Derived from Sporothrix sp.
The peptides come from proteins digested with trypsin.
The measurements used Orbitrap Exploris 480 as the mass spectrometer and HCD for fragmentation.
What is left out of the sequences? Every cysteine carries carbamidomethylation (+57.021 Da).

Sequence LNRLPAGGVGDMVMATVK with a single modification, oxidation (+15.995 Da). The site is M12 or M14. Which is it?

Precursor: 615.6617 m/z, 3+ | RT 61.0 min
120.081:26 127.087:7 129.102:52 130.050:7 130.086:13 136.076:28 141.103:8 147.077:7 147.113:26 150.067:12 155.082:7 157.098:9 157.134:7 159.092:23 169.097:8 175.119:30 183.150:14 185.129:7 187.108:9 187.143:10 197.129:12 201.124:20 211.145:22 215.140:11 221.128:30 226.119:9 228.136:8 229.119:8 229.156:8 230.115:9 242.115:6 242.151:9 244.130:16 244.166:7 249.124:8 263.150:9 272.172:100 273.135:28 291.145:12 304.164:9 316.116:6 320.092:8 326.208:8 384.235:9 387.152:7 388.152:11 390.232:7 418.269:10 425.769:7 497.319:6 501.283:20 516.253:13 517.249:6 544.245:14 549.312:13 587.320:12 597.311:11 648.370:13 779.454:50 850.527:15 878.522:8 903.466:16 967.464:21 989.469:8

Assigned site M12: LNRLPAGGVGDM(ox)VMATVK. When tested against y5 at 549.312 and y6 at 648.370, the placement at M12 holds and the placement at M14 does not.

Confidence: 98%
Assignments: y1 147.11 | y4 418.27 | y5 549.31 | y6 648.37 | y9 967.46 | b2 228.14 | b3 384.24 | b4 497.32 | b8 779.45 | b8^2 390.23 | b9 878.52 | y1-H2O 129.10 | y1-NH3 130.09 | y2-NH3 229.16 | y4-NH3^2 201.12 | y9-CH4SO 903.47 | a9 850.53 | int. PAG 226.12 | int. GDM(ox) 320.09